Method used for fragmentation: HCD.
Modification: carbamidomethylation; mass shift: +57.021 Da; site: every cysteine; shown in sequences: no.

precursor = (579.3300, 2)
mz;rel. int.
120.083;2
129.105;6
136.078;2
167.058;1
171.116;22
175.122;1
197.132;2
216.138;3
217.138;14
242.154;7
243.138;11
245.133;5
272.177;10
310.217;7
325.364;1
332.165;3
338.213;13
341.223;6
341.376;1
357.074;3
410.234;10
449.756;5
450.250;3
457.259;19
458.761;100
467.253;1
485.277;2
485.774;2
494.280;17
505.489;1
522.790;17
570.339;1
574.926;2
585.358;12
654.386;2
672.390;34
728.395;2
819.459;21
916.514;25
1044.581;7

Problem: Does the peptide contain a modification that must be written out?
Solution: No, none.

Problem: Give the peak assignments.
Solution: 458.76 = y8++ | 672.39 = y6 | 916.51 = y8 | 171.12 = b2 | 819.46 = y7 | 457.26 = y4 | 494.28 = y9++ | 522.79 = y10++ | 217.14 = int PF-CO | 585.36 = y5 | 410.23 = y7++ | 272.18 = y2 | 1044.58 = y10 | 242.15 = b3 | 245.13 = int PF | 449.76 = y8-H2O++ | 332.17 = int PFS | 450.25 = y8-NH3++ | 216.14 = int SK | 120.08 = Imm-F | 485.77 = y9-H2O++ 13C | 485.28 = y9-H2O++ | 175.12 = y1

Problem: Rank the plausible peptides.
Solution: {"IGAPFSKGQPR": "almost certain, 99%"}

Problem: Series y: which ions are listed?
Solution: y1, y2, y4, y5, y6, y7, y8, y9 and y10.